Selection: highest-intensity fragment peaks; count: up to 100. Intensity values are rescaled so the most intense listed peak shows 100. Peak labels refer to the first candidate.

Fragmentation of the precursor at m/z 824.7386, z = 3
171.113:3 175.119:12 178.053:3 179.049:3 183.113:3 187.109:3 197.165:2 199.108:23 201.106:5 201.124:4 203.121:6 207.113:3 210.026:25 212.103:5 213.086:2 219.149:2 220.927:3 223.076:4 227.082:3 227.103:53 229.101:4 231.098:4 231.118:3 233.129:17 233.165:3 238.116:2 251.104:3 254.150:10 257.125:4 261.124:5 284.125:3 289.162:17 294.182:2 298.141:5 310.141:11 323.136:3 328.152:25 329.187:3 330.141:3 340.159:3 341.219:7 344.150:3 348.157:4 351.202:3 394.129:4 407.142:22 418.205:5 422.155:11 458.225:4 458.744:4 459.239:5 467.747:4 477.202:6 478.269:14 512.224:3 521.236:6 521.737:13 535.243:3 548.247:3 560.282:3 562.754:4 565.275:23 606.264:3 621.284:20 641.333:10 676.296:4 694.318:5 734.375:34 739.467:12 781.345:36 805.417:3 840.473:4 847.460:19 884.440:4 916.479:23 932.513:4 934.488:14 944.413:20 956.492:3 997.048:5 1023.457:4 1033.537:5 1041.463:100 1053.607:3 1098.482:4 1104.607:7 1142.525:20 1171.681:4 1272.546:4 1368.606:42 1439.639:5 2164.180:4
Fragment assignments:
mz,ion
175.119,y(1)+
289.162,y(2)+
418.205,y(3)+
565.275,y(4)+
694.318,y(5)+
781.345,y(6)+
944.413,y(7)+
1041.463,y(8)+
521.236,y(8)++
1142.525,y(9)+
1368.606,y(11)+
1439.639,y(12)+
329.187,b(3)+
458.225,b(4)+
621.284,b(5)+
734.375,b(6)+
847.460,b(7)+
934.488,b(8)+
467.747,b(8)++
1104.607,b(10)+
548.247,y(4)-NH3+
676.296,y(5)-H2O+
1023.457,y(8)-H2O+
512.224,y(8)-H2O++
562.754,y(9)-H2O++
183.113,b(2)-NH3+
916.479,b(8)-H2O+
458.744,b(8)-H2O++
459.239,b(8)-NH3++
171.113,internal VA
187.109,internal SV
199.108,internal TP
201.124,internal IS
213.086,internal ET-H2O
227.103,internal PE
231.098,internal ET
233.129,internal PY-CO
251.104,internal YS
261.124,internal PY
298.141,internal APE
310.141,internal PET-H2O
328.152,internal PET
348.157,internal PYS
422.155,internal EEY
477.202,internal PYSE
535.243,internal EEYL
Peptide call: KAEEYLISVAPETPYSEFENR [99%]
PTMs: none; Formula: C111H166N26O38; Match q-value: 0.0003; Neutral mass: 2471.194 Da; Residues the ladder does not order: K1-E3, P11-E12

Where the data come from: Taxon: Glycine max. Sample details: strain: Williams 82; material: stem; genotype: GmIFS2-YFP transgenic; treatment: Sclerotinia sclerotiorum infection; extract: anti-GFP co-immunoprecipitation. Digestion protease: trypsin. Mass spectrometer: Q Exactive.